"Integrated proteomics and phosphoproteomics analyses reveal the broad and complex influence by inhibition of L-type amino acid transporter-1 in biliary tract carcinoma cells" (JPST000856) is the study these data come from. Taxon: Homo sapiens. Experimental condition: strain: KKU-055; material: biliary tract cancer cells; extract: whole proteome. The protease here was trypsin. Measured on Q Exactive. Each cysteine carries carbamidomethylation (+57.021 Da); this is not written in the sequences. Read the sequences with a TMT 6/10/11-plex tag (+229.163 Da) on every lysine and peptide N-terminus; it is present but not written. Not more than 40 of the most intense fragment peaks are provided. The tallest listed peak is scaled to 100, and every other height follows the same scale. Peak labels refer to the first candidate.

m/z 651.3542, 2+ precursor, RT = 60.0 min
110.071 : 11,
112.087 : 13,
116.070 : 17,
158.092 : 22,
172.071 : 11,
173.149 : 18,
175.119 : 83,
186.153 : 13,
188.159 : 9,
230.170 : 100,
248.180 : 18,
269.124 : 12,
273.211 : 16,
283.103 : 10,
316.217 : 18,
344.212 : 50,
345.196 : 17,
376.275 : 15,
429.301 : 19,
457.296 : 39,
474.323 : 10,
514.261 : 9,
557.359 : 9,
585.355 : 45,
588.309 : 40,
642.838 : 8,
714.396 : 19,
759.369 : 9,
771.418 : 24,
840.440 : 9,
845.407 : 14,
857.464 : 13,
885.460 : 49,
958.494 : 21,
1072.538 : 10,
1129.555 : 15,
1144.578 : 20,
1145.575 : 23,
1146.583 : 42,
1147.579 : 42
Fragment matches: y1 at 175.119, y5 at 588.309, y7 at 845.407, y8 at 958.494, b1 at 344.212, b2 at 457.296, b3 at 585.355, b4 at 714.396, b5 at 771.418, b6 at 885.460, y1-17 at 158.092, y4-17 at 514.261, a1 at 316.217, a2 at 429.301, a3 at 557.359, a6 at 857.464, prec-17(2+) at 642.838, int. GN at 172.071, imm(R-17) at 112.087, cleaved tag at 230.170
Match: NLQEGNLER
Certainty: confident, 99%
Elemental formula: C51[13C]4H93N16[15N]O19
Calculated mass: 1300.6938 Da
Precursor error: +0.0 ppm
Backbone bonds with an ion: 7 of 8
Protein's organism: Homo sapiens
Stretches of unproven order: L7-E8